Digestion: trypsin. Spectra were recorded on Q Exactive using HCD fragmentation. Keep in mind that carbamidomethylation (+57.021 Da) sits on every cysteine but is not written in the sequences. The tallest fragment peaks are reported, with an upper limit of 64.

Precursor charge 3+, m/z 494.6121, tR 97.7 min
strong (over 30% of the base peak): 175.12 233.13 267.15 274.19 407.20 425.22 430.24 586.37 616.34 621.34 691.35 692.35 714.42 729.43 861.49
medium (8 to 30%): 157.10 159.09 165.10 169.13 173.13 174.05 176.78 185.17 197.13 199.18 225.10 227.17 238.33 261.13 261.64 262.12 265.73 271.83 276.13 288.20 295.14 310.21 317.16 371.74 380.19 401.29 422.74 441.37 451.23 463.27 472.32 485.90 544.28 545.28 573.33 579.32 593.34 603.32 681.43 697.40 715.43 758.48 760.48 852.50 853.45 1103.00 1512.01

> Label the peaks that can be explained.
y1 +R at 175.12, y2 +I at 288.20, y3 +L at 401.29, y4 +A at 472.32, y5 +N at 586.37, y6 +Q at 714.42, y7 +F at 861.49, b2 +HS at 225.10, b4 +LS at 425.22, b5^2 +P at 261.64, b6 +V at 621.34, y6-NH3 at 697.40, y7-NH3^2 at 422.74, b4-H2O at 407.20, b6-H2O at 603.32, a6 at 593.34

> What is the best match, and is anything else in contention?
HSLSPVFQNALIR [99%]